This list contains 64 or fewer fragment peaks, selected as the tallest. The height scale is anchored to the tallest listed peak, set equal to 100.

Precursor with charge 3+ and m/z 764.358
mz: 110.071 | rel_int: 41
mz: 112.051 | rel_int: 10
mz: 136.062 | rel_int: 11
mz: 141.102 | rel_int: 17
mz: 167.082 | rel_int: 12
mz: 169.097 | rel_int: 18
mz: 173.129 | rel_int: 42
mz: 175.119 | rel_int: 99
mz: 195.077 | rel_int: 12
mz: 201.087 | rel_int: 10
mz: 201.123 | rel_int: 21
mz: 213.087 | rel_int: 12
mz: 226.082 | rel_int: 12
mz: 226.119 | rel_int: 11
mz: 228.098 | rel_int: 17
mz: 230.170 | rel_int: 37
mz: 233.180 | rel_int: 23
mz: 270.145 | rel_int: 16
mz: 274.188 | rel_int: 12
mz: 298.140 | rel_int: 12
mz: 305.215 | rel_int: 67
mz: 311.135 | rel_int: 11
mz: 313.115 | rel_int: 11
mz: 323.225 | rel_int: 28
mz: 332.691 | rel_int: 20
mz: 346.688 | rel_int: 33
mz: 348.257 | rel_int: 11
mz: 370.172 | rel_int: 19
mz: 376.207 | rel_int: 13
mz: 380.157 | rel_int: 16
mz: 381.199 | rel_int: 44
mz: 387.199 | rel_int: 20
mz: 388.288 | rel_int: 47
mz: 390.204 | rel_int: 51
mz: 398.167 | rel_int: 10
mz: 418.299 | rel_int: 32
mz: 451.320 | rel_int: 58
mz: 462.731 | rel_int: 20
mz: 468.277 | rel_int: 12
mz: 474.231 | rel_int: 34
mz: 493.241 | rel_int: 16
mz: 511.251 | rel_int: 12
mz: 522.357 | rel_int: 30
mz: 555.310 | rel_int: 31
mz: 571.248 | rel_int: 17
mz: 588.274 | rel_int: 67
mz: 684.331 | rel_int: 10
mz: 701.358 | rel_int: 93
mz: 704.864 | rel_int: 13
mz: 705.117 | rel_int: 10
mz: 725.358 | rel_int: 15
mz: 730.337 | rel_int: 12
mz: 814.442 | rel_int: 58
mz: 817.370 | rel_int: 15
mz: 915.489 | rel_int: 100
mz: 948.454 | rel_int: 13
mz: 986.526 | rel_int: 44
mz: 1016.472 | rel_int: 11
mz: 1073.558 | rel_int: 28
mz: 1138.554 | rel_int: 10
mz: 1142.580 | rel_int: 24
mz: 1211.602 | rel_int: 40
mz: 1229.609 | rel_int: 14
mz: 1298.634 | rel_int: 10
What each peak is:
305.22  whole tag
451.32  y1
390.20  b4++
381.20  b4-H2O++
110.07  imm. H
346.69  b3++
555.31  b2
522.36  y2
1142.58  b7
462.73  b5-H2O++
468.28  b1
730.34  b10++
1016.47  y6-H2O
1138.55  y8-H3PO4
Likeliest peptide: (tmtpro)-YSHSYLSDSDT(ph)EAK(tmtpro)
Certainty: 0.65
Lower-ranked matches: (tmtpro)-YSHS(ph)YLSDSDTEAK(tmtpro), probability 0.15; (tmtpro)-YSHSY(ph)LSDSDTEAK(tmtpro), probability 0.05; (tmtpro)-YSHSYLSDS(ph)DTEAK(tmtpro), probability 0.05
The site of the modification is ambiguous.
Source protein: Unconventional myosin-XVIIIa (MYO18A, Q92614); Taxon: Homo sapiens; Measured neutral mass: 2290.052 Da

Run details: Material from Homo sapiens was analysed. Sample conditions: material: cortical organoids. Protein cleavage by trypsin. Mass spectrometer: Orbitrap Fusion Lumos. Fragmentation method: HCD.